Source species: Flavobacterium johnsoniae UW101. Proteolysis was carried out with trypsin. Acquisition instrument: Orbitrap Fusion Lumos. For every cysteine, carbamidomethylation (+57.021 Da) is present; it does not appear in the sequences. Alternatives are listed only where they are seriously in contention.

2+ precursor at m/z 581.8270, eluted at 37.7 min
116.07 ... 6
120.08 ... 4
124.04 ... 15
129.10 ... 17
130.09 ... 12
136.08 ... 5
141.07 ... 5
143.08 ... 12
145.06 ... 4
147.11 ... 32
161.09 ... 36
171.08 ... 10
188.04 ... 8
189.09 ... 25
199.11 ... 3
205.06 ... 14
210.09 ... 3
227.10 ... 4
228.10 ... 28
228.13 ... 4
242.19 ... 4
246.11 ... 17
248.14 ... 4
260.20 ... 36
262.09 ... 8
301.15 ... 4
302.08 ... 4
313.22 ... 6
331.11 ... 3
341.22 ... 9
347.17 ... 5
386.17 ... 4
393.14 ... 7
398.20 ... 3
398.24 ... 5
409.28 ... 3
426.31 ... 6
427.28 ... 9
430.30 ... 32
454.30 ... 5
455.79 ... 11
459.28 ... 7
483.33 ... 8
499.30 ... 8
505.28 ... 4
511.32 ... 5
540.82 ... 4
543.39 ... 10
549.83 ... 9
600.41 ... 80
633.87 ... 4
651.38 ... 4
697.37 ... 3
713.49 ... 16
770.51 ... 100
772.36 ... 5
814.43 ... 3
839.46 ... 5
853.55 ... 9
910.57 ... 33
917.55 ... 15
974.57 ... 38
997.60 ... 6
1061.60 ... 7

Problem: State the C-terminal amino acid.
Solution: That is lysine (K).

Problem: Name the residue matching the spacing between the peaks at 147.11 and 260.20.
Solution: They sit 113.09 apart, and that matches leucine or isoleucine (L/I) (residue mass 113.08).

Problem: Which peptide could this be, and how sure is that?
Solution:
1. TSGM(ox)GLGLGIIK: 99%

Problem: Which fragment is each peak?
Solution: 147.11: y_1; 260.20: y_2; 430.30: y_4; 543.39: y_5; 600.41: y_6; 713.49: y_7; 770.51: y_8; 917.55: y_9; 459.28: y_9++; 974.57: y_10; 1061.60: y_11; 189.09: b_2; 246.11: b_3; 393.14: b_4; 129.10: y_1-H2O; 130.09: y_1-NH3; 242.19: y_2-H2O; 853.55: y_9-CH4SO; 427.28: y_9-CH4SO++; 910.57: y_10-CH4SO; 997.60: y_11-CH4SO; 171.08: b_2-H2O; 228.10: b_3-H2O; 386.17: b_5-CH4SO; 772.36: b_9-H2O; 839.46: b_10-CH4SO; 161.09: a_2; 549.83: prec-CH4SO++; 145.06: int. SG; 205.06: int. GM(ox); 228.13: int. GLG; 262.09: int. GM(ox)G; 341.22: int. GLGL

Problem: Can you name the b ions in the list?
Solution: b2, b3 and b4.